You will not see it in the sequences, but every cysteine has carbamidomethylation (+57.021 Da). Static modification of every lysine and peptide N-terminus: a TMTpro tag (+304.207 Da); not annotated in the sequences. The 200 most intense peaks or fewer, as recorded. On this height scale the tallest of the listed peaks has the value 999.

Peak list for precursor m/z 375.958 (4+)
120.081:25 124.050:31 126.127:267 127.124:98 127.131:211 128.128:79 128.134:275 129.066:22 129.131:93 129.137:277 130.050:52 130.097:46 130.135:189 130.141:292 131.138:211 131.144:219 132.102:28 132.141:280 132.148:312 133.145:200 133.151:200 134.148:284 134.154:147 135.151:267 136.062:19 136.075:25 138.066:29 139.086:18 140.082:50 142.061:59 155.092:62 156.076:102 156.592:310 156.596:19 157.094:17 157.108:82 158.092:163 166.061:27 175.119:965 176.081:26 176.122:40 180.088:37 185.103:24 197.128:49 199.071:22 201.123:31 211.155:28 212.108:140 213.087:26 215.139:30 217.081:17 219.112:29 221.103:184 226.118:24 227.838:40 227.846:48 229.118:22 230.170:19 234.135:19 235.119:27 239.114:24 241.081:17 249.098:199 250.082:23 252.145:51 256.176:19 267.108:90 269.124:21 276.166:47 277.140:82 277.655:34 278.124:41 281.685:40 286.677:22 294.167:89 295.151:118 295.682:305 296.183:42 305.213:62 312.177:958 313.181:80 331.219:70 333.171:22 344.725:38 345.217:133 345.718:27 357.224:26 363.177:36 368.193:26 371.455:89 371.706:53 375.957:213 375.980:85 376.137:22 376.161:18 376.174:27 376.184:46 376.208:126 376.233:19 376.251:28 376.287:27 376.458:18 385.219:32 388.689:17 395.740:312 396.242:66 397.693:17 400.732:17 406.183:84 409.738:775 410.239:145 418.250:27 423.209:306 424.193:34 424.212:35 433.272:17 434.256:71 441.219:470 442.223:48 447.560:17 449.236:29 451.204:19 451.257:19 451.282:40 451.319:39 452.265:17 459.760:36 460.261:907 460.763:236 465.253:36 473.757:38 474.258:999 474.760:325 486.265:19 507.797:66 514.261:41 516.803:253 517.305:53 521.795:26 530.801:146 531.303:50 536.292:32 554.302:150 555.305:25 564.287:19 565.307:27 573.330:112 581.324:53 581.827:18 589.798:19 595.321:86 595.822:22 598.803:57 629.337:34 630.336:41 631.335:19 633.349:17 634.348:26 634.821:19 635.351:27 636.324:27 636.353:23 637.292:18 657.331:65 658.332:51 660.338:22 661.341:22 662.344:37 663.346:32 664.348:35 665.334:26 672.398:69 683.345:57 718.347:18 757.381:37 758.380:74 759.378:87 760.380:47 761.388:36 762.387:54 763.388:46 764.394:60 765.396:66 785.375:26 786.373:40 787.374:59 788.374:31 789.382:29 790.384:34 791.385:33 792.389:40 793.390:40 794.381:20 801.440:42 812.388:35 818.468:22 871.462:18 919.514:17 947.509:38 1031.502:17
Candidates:
1. ERVEELEHR, probability 99%
Modifications: only the fixed ones; Elemental formula: C57[13C]7H106N18[15N]2O21; Monoisotopic mass: 1499.8017 Da; Bond coverage: 8 of 8; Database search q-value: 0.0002; Organism: Homo sapiens; Neutral mass: 1499.803 Da
What each peak is:
126.127: tag reporter
127.124: tag reporter
127.131: tag reporter
128.128: tag reporter
128.134: tag reporter
129.131: tag reporter
129.137: tag reporter
130.135: tag reporter
130.141: tag reporter
131.138: tag reporter
131.144: tag reporter
132.141: tag reporter
132.148: tag reporter
133.145: tag reporter
133.151: tag reporter
134.148: tag reporter
134.154: tag reporter
135.151: tag reporter
156.592: y2++
157.094: y2++ iso1
157.108: y1-H2O
158.092: y1-NH3
175.119: y1
176.122: y1 iso1
201.123: int VE-CO
212.108: y3-H2O++
229.118: int VE
239.114: int EH-CO
249.098: int EH-H2O
256.176: int RV
267.108: int EH
277.655: y4++
286.677: b2-H2O++
294.167: y2-H2O
295.151: y2-NH3
295.682: b2++
296.183: b2++ iso1
305.213: cleaved tag
312.177: y2
313.181: y2 iso1
333.171: y5-H2O++
345.217: b3++
345.718: b3++ iso1
371.455: prec-H2O++++
371.706: prec-H2O++++ iso1
375.957: prec++++
385.219: int RVE
397.693: y6-H2O++
400.732: b4-H2O++
409.738: b4++
410.239: b4++ iso1
423.209: y3-H2O
424.193: y3-NH3
424.212: y3-H2O iso1
434.256: b1
441.219: y3
442.223: y3 iso1
465.253: b5-H2O++
474.258: b5++
474.760: b5++ iso1
514.261: int RVEE
521.795: b6-H2O++
530.801: b6++
531.303: b6++ iso1
536.292: y4-H2O
554.302: y4
555.305: y4 iso1
573.330: b2-NH3
595.321: b7++
595.822: b7++ iso1
665.334: y5-H2O
672.398: b3-NH3
683.345: y5
794.381: y6-H2O
801.440: b4-NH3
812.388: y6
818.468: b4
919.514: a5
947.509: b5

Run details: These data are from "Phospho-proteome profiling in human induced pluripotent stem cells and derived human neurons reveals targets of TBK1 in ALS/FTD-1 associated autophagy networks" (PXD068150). Biological source: Homo sapiens. Conditions of this sample: method: TMTpro 18-plex, Orbitrap HCD MS2. The digestion used trypsin. How were the ions fragmented? By HCD.